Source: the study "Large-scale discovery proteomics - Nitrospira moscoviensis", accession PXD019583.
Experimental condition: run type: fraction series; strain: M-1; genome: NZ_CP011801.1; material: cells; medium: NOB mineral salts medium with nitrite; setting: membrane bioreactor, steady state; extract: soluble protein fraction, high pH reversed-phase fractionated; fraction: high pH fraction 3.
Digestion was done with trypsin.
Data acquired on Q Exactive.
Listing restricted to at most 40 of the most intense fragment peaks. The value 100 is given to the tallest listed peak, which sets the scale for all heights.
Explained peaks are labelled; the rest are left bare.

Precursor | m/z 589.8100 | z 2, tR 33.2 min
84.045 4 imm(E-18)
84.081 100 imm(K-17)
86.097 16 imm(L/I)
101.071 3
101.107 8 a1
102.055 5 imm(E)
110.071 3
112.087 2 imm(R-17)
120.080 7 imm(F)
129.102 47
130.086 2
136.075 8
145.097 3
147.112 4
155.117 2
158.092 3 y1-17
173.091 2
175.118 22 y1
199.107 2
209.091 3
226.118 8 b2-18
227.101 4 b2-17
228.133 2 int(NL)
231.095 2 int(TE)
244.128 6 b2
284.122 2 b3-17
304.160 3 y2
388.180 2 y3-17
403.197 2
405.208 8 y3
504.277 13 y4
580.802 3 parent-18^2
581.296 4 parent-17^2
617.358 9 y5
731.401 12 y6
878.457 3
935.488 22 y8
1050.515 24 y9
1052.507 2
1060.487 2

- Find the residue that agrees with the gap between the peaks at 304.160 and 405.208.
  The gap equals 101.048 and corresponds to threonine (T), which has a residue mass of 101.048.

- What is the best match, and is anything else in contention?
  KDGFNLVTER - high, 99%

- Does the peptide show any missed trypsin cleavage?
  Total missed: 1 (after K1).

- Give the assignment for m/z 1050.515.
  It is y9 at m/z 1050.515: the last 9 residues (DGFNLVTER), charge 1+.

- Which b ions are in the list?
  b2.

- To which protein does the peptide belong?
  HEAT repeat domain-containing protein (NITMOv2_4495, A0A0K2GJ17), residues 20 to 29.